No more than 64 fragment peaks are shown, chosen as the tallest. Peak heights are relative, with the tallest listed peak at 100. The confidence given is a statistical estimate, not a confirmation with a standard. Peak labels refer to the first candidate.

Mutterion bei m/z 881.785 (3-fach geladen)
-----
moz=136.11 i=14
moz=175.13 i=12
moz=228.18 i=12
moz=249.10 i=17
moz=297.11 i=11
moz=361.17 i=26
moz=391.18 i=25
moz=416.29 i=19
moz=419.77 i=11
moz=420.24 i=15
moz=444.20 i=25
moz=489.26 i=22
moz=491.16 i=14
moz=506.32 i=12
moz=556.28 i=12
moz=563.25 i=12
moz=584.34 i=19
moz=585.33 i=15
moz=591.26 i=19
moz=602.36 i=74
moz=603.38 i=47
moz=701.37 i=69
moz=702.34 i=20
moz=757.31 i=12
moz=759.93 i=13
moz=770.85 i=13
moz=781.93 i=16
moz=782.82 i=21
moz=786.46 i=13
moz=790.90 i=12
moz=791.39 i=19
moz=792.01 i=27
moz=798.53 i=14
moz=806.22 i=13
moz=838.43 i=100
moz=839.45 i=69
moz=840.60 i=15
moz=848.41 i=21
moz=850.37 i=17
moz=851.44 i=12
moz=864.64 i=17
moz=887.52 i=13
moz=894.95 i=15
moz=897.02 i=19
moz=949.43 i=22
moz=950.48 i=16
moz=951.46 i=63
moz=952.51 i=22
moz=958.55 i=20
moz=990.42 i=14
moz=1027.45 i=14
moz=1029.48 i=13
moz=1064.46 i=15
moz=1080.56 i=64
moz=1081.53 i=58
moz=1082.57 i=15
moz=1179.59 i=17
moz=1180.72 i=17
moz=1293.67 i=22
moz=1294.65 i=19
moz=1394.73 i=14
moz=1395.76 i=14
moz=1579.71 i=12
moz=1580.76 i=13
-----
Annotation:
ion	m/z
y1 +R	175.13
y3 +GE	361.17
y4 +Q	489.26
y5 +L	602.36
y6 +V	701.37
y7 +H	838.43
y7^2	419.77
y8 +I	951.46
y9 +E	1080.56
y10 +V	1179.59
y11 +N	1293.67
y12 +T	1394.73
y14 +GQ	1579.71
y14^2	790.90
y15^2 +D	848.41
y19^2	1027.45
b4	444.20
b5 +F	591.26
b8 +STA	850.37
b9 +V	949.43
b10 +D	1064.46
b15^2	782.82
y5-H2O	584.34
a5	563.25
y6+i	702.34
y7+i	839.45
b9+i	950.48
y8+i	952.51
y11+i	1294.65
y12+i	1395.76
y14+i	1580.76
Interpretation: KSEVFSTAVDGQTNVEIHVLQGER (99%)
Chemical formula: C113H183N33O40; Calculated mass: 2642.3300 Da; Backbone bonds with an ion: 16 of 23; Protein: Chaperone protein DnaK (dnaK, Q116E2); Protein's organism: Trichodesmium erythraeum; Measured neutral mass: 2642.333 Da

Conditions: The sample was obtained from Trichodesmium erythraeum IMS101. Conditions of this sample: strain: IMS101. Digestion was done with trypsin. MS instrument: Orbitrap Fusion. Low-resolution MS/MS; allow 0.5 m/z on fragment masses.